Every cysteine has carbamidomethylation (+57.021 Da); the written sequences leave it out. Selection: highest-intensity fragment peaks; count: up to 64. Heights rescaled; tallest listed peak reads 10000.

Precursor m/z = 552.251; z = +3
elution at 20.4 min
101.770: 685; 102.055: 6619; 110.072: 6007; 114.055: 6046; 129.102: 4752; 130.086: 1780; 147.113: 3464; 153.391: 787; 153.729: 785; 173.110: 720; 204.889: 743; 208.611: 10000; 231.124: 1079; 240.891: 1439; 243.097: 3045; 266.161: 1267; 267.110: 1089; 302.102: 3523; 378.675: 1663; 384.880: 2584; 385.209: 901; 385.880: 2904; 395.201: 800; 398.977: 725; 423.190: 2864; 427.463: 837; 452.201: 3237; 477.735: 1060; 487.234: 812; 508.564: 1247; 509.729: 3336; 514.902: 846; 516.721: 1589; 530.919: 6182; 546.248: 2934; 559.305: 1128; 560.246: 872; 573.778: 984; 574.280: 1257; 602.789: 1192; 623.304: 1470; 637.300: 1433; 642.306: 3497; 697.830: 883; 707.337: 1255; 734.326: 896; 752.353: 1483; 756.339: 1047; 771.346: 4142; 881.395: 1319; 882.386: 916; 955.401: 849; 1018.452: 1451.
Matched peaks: y1 = 147.113, y3 = 423.190, y5 = 623.304, y6 = 752.353, y7 = 881.395, y8 = 1018.452, y8(2+) = 509.729, y9(2+) = 573.778, y10(2+) = 642.306, y12(2+) = 771.346, b1 = 114.055, b2 = 243.097, b5 = 637.300, b7(2+) = 452.201, b8(2+) = 516.721, b9(2+) = 560.246, y1-18 = 129.102, y1-17 = 130.086, y5-64 = 559.305, y6-18 = 734.326, y11-18(2+) = 697.830, b6-18 = 756.339, b6-18(2+) = 378.675, precursor-64(3+) = 530.919, precursor-18(3+) = 546.248, int. HK = 266.161, int. EH = 267.110, int. EHK = 395.201, imm E = 102.055, imm H = 110.072, y9(2+) M+1 = 574.280
What it could be:
1) [Acetyl]-AEEHKHEESIM[Oxidation]EK (0.99)
Mods: acetylation on the N-terminus and oxidation on M11
Calculated monoisotopic mass: 1653.7305 Da
Bonds covered: 11 of 12
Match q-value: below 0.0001
Observed mass: 1653.731 Da
Residues whose order the peaks leave open: M11-E12

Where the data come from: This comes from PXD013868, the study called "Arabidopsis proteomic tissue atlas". The sample is from Arabidopsis thaliana. Conditions of this sample: strain: Columbia-0; genotype: wild type. For digestion, trypsin was used. Spectra were acquired by HCD fragmentation; the instrument was Q Exactive HF.